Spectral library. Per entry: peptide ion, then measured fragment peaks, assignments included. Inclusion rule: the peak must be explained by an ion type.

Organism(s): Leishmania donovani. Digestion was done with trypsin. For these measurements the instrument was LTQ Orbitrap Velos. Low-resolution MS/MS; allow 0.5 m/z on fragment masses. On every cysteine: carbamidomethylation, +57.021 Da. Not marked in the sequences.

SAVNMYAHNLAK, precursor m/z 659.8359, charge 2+
258.14[15%] <b3>
313.26[11%] <y3-H2O>
314.22[15%] <y3-NH3>
331.24[12%] <y3>
355.22[16%] <b4-NH3>
445.24[27%] <y4>
531.38[37%] <y9^2>
582.37[12%] <y5>
616.33[22%] <y11^2>
799.41[18%] <y7-NH3>
816.41[100%] <y7>
947.44[36%] <y8>
1061.46[13%] <y9>
1172.58[44%] <b11>
Posterior probability: 99%

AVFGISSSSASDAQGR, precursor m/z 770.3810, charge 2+
232.10[17%] <y2>
360.17[26%] <y3>
431.31[20%] <y4>
488.21[55%] <b5>
547.38[25%] <a6>
557.28[52%] <b6-H2O>
575.31[70%] <b6>
633.34[94%] <y6>
704.30[65%] <y7>
731.37[54%] <b8-H2O>
791.42[76%] <y8>
836.22[31%] <b9>
860.44[16%] <y9-H2O>
878.41[75%] <y9>
889.39[23%] <b10-H2O>
907.38[19%] <b10>
948.40[17%] <y10-NH3>
965.49[85%] <y10>
994.45[55%] <b11>
1052.43[100%] <y11>
1165.53[19%] <y12>
1222.84[32%] <y13>
1290.65[20%] <b14-H2O>
Posterior probability: 99%